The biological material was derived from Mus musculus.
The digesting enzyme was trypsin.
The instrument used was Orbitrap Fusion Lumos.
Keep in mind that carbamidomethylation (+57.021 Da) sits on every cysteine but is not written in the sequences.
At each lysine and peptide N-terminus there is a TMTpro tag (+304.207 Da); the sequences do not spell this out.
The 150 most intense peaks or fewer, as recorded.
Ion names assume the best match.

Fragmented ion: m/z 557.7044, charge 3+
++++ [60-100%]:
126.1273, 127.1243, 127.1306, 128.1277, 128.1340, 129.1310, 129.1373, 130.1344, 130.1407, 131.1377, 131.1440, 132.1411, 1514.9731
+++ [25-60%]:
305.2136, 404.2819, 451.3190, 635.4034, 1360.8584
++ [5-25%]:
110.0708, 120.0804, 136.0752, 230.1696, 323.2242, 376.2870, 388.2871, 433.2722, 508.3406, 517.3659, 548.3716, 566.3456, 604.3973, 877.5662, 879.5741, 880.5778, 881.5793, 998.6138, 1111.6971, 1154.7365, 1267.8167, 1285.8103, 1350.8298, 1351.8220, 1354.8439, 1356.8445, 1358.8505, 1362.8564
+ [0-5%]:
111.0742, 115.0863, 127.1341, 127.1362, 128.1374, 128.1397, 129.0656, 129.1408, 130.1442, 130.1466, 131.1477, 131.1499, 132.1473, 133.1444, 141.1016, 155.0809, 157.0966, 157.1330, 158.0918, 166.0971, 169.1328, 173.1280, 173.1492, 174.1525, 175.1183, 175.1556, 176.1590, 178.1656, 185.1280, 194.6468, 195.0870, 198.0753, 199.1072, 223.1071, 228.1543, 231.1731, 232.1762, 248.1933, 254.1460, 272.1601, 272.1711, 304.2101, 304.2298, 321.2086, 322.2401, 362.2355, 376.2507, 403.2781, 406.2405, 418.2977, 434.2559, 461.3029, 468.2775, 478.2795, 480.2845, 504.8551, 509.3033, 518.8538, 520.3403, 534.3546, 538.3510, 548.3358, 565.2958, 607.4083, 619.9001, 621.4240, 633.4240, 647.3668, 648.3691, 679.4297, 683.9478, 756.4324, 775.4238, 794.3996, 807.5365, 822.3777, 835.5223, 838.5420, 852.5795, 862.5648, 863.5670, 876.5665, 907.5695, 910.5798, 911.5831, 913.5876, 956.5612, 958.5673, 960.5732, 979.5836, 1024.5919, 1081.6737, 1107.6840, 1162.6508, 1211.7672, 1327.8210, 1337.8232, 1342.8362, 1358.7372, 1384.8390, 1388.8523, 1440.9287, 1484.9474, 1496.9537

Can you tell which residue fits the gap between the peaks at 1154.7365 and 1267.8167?
The step is 113.0802; leucine or isoleucine (L/I) has residue mass 113.0841 and matches it.

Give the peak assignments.
451.3190: y1 +K, 538.3510: y2 +S, 635.4034: y3 +P, 534.3546: y4++ +K, 1154.7365: y5 +S, 1267.8167: y6 +I, 404.2819: b1 +V, 517.3659: b2 +I, 604.3973: b3 +S, 518.8538: b4++ +K, 520.3403: y2-H2O, 376.2870: a1, 633.4240: int. ISK, 305.2136: intact tag, 126.1273: reporter, 127.1243: reporter, 127.1306: reporter, 127.1341: reporter, 127.1362: reporter, 128.1277: reporter, 128.1340: reporter, 128.1374: reporter, 128.1397: reporter, 129.1310: reporter, 129.1373: reporter, 129.1408: reporter, 130.1344: reporter, 130.1407: reporter, 130.1442: reporter, 130.1466: reporter, 131.1377: reporter, 131.1440: reporter, 131.1477: reporter, 131.1499: reporter, 132.1411: reporter, 132.1473: reporter, 133.1444: reporter

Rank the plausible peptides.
{"VISKPSK": "99%"}

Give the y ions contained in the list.
y1, y2, y3, y4, y5 and y6.